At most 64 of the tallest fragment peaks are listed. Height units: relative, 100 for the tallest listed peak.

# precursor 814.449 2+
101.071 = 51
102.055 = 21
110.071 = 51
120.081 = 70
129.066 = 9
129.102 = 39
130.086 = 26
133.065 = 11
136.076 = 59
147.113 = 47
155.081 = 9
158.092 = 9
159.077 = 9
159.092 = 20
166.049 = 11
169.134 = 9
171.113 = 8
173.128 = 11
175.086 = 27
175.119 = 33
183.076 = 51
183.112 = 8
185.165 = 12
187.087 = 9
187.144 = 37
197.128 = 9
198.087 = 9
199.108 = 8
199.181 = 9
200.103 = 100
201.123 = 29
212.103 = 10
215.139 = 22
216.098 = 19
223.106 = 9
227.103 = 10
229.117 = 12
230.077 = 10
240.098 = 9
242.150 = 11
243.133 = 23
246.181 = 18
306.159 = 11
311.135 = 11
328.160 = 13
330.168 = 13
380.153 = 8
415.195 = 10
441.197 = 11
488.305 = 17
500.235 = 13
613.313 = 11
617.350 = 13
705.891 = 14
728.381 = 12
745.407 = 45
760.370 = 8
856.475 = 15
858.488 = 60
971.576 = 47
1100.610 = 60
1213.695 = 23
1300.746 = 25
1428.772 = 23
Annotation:
* 101.071 = immonium Q
* 102.055 = immonium E
* 129.102 = y1-H2O+
* 130.086 = y1-NH3+
* 147.113 = y1+
* 173.128 = int(SL-CO)
* 183.076 = b2-NH3+
* 183.112 = int(SL-H2O)
* 198.087 = int(QS-H2O)
* 200.103 = b2+
* 201.123 = int(SL)
* 215.139 = int(LE-CO)
* 216.098 = int(QS)
* 242.150 = int(IQ)
* 243.133 = int(LE)
* 246.181 = y2+
* 311.135 = b3-NH3+
* 328.160 = b3+
* 330.168 = int(SLE)
* 415.195 = b4+
* 488.305 = y4+
* 500.235 = int(IQEE)
* 617.350 = y5+
* 705.891 = y12-H2O++
* 728.381 = y6-NH3+
* 745.407 = y6+
* 858.488 = y7+
* 971.576 = y8+
* 1100.610 = y9+
* 1213.695 = y10+
* 1300.746 = y11+
* 1428.772 = y12+
Best match: AQQSLELIQEEIVK
P(correct): 99%
Could also be: none found
Molecular formula: C71H122N18O25 | Explained intensity: 62% | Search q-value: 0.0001 | Measured neutral mass: 1626.883 Da

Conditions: The sample under study is from Danio rerio. Sample details: material: larval heads. Peptides were produced with trypsin as the protease. Mass spectrometer: Q Exactive. Where isotope peaks gave a fragment's charge, it was converted to its singly charged m/z.